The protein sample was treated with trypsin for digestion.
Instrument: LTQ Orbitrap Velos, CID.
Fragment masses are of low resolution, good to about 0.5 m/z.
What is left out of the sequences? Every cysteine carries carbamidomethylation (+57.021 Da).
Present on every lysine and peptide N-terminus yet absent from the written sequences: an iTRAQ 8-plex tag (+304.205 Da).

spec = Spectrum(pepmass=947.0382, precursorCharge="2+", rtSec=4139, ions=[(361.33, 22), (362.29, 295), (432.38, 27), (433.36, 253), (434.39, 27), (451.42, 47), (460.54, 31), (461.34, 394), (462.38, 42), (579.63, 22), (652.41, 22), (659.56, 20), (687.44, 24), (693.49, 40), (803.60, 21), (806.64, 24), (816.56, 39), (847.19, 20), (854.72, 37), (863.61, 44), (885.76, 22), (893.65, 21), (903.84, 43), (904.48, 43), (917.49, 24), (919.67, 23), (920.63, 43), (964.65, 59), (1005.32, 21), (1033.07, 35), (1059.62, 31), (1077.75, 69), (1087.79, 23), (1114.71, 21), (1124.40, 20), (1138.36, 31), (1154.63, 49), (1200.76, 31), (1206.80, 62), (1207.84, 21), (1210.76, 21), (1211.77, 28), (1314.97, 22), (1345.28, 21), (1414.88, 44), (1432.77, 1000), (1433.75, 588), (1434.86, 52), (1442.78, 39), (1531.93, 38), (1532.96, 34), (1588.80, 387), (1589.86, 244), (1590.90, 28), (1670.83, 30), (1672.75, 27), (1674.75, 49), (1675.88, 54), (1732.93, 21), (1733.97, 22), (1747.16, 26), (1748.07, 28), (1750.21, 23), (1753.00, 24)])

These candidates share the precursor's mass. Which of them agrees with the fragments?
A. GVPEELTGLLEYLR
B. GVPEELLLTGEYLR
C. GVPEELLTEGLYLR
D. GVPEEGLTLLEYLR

A = GVPEELTGLLEYLR. Compare the matched b and y ions: 17 for A, 11 for B, 11 for C and 14 for D.

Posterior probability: 99%
Matched peaks:
mz,ion
362.29,b1
432.38,y7^2
433.36,a2 or y3-18
451.42,y3
461.34,b2
462.38,b2 M+1
659.56,a4
687.44,b4
693.49,y5
806.64,y6
816.56,b5
863.61,y7
964.65,y8
1077.75,y9
1087.79,b8
1200.76,b9
1206.80,y10
1207.84,y10 M+1
1432.77,y12
1433.75,y12 M+1
1442.78,b11
1531.93,y13
1532.96,y13 M+1